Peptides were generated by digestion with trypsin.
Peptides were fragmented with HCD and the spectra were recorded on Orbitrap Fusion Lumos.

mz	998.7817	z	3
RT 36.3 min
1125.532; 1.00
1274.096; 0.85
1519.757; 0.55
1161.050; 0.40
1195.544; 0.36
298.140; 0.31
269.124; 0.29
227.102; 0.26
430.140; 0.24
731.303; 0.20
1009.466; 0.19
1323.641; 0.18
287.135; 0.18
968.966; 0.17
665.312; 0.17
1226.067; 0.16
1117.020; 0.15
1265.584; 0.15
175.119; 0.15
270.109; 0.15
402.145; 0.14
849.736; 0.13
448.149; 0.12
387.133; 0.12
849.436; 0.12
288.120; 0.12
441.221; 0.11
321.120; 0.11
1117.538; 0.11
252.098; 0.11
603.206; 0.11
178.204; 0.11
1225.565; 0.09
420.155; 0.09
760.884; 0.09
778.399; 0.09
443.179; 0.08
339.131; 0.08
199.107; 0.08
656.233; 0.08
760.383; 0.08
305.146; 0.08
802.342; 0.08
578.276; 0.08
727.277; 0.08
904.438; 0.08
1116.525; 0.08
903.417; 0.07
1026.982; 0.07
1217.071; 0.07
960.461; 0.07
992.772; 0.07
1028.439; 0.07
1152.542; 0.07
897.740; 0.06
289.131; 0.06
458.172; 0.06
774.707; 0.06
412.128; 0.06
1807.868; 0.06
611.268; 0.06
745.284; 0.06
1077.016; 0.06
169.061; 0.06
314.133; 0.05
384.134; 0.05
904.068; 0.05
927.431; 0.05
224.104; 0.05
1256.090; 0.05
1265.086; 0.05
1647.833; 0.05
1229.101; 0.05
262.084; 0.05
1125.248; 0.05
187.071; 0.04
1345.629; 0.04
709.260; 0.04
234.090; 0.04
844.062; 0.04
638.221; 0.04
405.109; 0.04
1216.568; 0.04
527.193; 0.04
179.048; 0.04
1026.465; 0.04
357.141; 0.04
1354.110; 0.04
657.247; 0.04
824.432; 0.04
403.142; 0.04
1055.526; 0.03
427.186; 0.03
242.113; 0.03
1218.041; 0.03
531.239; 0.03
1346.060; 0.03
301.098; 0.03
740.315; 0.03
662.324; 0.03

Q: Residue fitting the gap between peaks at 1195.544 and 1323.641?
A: The peaks are 128.097 apart, matching lysine (K) with residue mass 128.095.

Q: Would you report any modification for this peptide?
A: Reportable modification: yes; carbamidomethylation on C4, carbamidomethylation on C12 and carbamidomethylation on C18.

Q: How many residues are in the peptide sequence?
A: Its length is 25 residues.

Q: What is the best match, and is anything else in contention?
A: EGTC(cam)PEAPTDEC(cam)KPVKWC(cam)ALSHHER
Estimated probability: 0.99
Could also be: n/a

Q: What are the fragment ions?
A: {"y18++": 1125.532, "y21++": 1274.096, "y12": 1519.757, "y19++": 1161.050, "y9": 1195.544, "int. PEA": 298.140, "int. PE": 227.102, "b4-H2O": 430.140, "int. PTDEC(cam)K": 731.303, "y8": 1009.466, "y10": 1323.641, "y2-NH3": 287.135, "y15++": 968.966, "y5": 665.312, "y20++ isotope": 1226.067, "y18-NH3++": 1117.020, "y21-NH3++": 1265.584, "y1": 175.119, "b3-H2O": 270.109, "b4": 448.149, "int. C(cam)PE": 387.133, "y7": 849.436, "b3": 288.120, "y3": 441.221, "int. PTDEC(cam)": 603.206, "y20++": 1225.565, "a4": 420.155, "y12++ isotope": 760.884, "y6": 778.399, "int. PTDE": 443.179, "int. PT": 199.107, "b6-H2O": 656.233, "y12++": 760.383, "y4": 578.276, "b7-H2O": 727.277, "y14++": 904.438, "y18-H2O++": 1116.525, "y20-NH3++": 1217.071, "y15-NH3++": 960.461, "precursor-H2O+++": 992.772, "y19-NH3++": 1152.542, "int. C(cam)K": 289.131, "int. C(cam)PEA": 458.172, "y14": 1807.868, "int. PEAPTD": 611.268, "b7": 745.284, "y17++": 1077.016, "b2-H2O": 169.061, "int. PTD": 314.133, "y21-H2O++": 1265.086, "int. TC(cam)": 262.084, "b2": 187.071, "int. TC(cam)-CO": 234.090, "int. DEC(cam)": 405.109, "y20-H2O++": 1216.568, "b5-H2O": 527.193, "y22++": 1354.110, "y13++": 824.432, "int. WC(cam)AL": 531.239, "y10++": 662.324}

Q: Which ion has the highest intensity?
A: Assignment for m/z 1125.532: y18++, i.e. the last 18 residues (PTDECKPVKWCALSHHER), charge 2+.

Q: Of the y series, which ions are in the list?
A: y1, y3, y4, y5, y6, y7, y8, y9, y10, y12, y13, y14, y15, y17, y18, y19, y20, y21 and y22.